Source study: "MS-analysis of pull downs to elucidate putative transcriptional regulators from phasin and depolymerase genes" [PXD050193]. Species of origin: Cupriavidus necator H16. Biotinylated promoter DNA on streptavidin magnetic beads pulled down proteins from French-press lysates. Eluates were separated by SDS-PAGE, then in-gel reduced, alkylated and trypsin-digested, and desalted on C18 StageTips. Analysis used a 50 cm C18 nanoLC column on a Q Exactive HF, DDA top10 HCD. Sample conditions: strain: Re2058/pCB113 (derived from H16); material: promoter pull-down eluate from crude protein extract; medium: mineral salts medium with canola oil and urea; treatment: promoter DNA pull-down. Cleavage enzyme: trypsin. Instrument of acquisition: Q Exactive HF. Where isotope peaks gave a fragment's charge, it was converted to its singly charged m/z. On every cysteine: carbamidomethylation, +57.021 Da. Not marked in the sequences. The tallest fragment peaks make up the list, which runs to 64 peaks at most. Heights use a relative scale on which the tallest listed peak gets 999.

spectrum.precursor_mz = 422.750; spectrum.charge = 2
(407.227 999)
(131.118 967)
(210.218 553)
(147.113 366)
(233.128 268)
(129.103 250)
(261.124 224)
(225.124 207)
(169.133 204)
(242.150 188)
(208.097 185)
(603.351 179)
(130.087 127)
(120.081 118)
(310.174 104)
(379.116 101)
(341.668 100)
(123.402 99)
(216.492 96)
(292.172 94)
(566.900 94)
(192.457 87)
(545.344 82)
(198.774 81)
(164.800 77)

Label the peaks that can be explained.
y1 +K 147.113, y2 +Y 310.174, y3 +P 407.227, y5 +PV 603.351, b2 +LQ 242.150, y1-H2O 129.103, y1-NH3 130.087, b2-NH3 225.124

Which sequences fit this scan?
LQPVPYK, 0.95

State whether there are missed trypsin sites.
None were missed.

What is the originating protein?
Probable extra-cytoplasmic solute receptor (H16_B2001, Q0JZP1), residues 179 to 185 (not unique: other genes encoding it, 1).

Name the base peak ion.
The ion y3 accounts for m/z 407.227: the last 3 residues (PYK), charge 1+.